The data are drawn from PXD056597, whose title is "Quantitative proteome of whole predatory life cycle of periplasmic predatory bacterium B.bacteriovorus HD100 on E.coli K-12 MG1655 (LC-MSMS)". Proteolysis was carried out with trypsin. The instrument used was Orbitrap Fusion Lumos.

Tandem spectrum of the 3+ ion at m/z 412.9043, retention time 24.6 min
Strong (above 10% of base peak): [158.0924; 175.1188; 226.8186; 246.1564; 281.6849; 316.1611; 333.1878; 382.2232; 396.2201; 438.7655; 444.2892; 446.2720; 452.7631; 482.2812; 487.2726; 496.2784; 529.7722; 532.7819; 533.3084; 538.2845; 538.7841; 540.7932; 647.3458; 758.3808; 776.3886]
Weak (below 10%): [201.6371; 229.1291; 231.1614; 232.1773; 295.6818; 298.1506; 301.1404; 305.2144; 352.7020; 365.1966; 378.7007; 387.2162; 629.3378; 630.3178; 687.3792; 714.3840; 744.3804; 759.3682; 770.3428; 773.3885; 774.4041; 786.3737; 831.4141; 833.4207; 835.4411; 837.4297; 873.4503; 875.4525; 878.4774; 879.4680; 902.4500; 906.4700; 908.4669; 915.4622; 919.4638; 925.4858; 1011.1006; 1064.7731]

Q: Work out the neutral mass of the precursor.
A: 1235.691 Da, calculated as (m/z − 1.00728) × 3.

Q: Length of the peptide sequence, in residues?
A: 8 residues.

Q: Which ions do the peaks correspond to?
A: 175.12 y1 | 246.16 y2 | 333.19 y3 | 446.27 y4 | 533.31 y5 | 647.35 y6 | 776.39 y7 | 231.16 b1²⁺ | 295.68 b2²⁺ | 352.70 b3²⁺ | 396.22 b4²⁺ | 452.76 b5²⁺ | 496.28 b6²⁺ | 158.09 y1-NH3 | 229.13 y2-NH3 | 316.16 y3-NH3 | 629.34 y6-H2O | 630.32 y6-NH3 | 758.38 y7-H2O | 759.37 y7-NH3 | 687.38 b3-NH3 | 774.40 b4-NH3 | 387.22 b4-H2O²⁺ | 487.27 b6-H2O²⁺ | 305.21 intact tag

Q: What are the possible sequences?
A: (+304.21)-RENSLSAR (high, 99%)